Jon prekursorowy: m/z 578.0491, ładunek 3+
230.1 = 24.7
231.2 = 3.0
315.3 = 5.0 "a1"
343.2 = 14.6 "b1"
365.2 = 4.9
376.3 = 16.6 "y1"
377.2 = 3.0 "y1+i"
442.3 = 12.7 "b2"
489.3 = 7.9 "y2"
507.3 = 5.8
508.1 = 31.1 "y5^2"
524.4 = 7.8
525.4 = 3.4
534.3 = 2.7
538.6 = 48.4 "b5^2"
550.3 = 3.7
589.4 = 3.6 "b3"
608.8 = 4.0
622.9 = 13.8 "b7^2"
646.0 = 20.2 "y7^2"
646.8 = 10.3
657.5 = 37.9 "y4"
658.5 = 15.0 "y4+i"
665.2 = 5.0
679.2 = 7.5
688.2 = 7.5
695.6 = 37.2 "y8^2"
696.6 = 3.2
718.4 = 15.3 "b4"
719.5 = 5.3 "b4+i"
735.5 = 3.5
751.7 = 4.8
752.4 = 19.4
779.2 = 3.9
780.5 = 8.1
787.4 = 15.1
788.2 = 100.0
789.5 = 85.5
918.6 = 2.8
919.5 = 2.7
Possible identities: {"(+229.16)-LVFEK(+229.16)PAIK(+229.16)": "secure, 99%"}
Mods: a TMT 6/10/11-plex tag on the N-terminus, a TMT 6/10/11-plex tag on K5 and a TMT 6/10/11-plex tag on K9; Monoisotopic mass: 1731.1267 Da; Precursor mass error: -0.7 ppm; Cleavages seen: 7 of 8; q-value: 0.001; Organism: Pelagomonas calceolata; Precursor neutral mass: 1731.125 Da; Order not shown by the fragments: P6-A7

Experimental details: The sample was obtained from Pelagomonas calceolata. Conditions of this sample: strain: CCMP1756; material: cells; medium: Aquil synthetic seawater; mixed conditions: iron replete, deplete and resupply at high and low light, day and night, plus pooled reference; fraction: 3. The protease used was trypsin. Peptides were fragmented with CID and the spectra were recorded on LTQ Orbitrap Velos. Fragment m/z values are accurate only to about 0.5.